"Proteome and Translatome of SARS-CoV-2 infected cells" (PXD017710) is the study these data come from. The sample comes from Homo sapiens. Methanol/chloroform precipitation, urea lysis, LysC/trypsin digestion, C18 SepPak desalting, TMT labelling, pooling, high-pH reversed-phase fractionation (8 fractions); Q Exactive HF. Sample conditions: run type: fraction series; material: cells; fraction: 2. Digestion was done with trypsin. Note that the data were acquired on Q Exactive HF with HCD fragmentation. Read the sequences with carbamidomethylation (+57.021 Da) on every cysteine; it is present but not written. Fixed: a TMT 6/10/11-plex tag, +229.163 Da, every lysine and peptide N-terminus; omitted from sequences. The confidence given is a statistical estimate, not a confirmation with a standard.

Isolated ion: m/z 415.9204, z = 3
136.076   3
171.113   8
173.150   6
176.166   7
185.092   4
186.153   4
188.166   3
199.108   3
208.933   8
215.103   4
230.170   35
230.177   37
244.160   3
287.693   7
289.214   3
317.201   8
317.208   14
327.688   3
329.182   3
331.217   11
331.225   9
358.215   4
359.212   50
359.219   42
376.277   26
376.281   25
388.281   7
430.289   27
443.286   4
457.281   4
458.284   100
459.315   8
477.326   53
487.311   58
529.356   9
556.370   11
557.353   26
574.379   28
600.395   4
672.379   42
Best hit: EVVDPTK - confident, 99%
PTMs: only the fixed ones | Elemental formula: C50[13C]8H98N10[15N]2O17 | Calculated monoisotopic mass: 1244.7382 Da | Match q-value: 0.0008 | Order not shown by the fragments: none
Labelled peaks: 376.28 y(1), 477.33 y(2), 574.38 y(3), 287.69 y(3)²⁺, 359.21 b(1), 458.28 b(2), 557.35 b(3), 672.38 b(4), 459.32 y(2)-H2O, 556.37 y(3)-H2O, 331.22 a(1), 430.29 a(2), 529.36 a(3), 171.11 internal PT-CO, 199.11 internal PT, 215.10 internal VD, 230.17 intact tag